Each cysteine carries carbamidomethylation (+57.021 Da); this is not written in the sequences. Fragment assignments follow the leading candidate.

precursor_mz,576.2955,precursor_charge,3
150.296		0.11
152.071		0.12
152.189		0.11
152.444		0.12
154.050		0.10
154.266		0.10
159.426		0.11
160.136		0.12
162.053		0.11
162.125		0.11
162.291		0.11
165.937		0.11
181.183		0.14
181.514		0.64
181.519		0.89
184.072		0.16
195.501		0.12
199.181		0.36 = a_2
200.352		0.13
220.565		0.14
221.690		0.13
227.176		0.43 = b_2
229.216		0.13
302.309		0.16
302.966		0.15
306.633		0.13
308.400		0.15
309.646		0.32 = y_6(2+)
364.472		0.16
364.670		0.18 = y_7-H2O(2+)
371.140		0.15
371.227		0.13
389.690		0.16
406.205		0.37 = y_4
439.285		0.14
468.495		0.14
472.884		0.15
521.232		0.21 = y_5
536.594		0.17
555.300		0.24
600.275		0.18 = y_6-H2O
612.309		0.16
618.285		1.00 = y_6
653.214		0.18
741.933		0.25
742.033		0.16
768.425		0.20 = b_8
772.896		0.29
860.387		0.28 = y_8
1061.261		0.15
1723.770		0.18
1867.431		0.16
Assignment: LLLDAGANVNQPDSSGR
Confidence: 90%
Modifications: none; Calculated monoisotopic mass: 1725.8646 Da; Precursor mass error: +0.1 ppm; Protein: Uncharacterized protein (CHLRE_03g177550v5, A0A2K3DXI5); Observed mass: 1725.865 Da

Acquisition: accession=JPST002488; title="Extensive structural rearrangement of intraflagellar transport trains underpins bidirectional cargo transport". Species sampled: Chlamydomonas reinhardtii. Experimental condition: strain: CC-4422 (dhc1b-3, mt+); genotype: dhc1b-3 temperature-sensitive dynein-2 heavy chain mutant; material: cilia; treatment: 34 °C for 10 hours, in situ DSSO cross-linking; medium: Tris-acetate-phosphate (TAP); extract: DSSO cross-linked peptides, size exclusion chromatography fraction; fraction: SEC C4. Protein digestion was performed with trypsin. Mass spectrometer used: Orbitrap Eclipse.